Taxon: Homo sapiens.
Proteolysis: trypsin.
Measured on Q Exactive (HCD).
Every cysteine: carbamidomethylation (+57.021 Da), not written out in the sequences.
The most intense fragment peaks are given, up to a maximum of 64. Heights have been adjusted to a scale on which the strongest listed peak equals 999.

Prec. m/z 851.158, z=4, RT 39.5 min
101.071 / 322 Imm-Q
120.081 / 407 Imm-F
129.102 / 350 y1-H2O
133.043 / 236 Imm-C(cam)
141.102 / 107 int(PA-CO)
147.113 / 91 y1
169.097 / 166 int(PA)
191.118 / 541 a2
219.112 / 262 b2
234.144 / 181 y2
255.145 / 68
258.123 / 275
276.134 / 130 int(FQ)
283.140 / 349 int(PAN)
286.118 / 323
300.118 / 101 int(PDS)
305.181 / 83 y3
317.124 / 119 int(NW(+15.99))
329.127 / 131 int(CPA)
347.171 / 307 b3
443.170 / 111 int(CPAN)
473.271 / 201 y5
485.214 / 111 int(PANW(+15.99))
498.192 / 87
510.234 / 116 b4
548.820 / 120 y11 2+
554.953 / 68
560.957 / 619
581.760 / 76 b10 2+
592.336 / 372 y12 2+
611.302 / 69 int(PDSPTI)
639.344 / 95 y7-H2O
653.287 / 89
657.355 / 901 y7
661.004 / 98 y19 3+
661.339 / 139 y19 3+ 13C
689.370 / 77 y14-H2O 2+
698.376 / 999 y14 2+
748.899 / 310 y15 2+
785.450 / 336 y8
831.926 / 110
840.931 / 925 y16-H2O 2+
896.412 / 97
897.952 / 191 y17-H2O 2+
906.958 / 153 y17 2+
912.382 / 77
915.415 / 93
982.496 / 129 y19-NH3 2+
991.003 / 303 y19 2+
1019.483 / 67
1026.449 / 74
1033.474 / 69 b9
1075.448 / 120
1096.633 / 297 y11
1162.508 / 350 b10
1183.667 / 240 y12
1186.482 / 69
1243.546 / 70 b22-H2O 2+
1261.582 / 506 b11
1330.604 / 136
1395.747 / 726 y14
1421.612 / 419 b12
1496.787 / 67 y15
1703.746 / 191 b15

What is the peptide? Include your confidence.
AFQYVETHGEVCPANW(+15.99)TPDSPTIKPSPAASK
Estimated probability: 90%
Other candidates: none found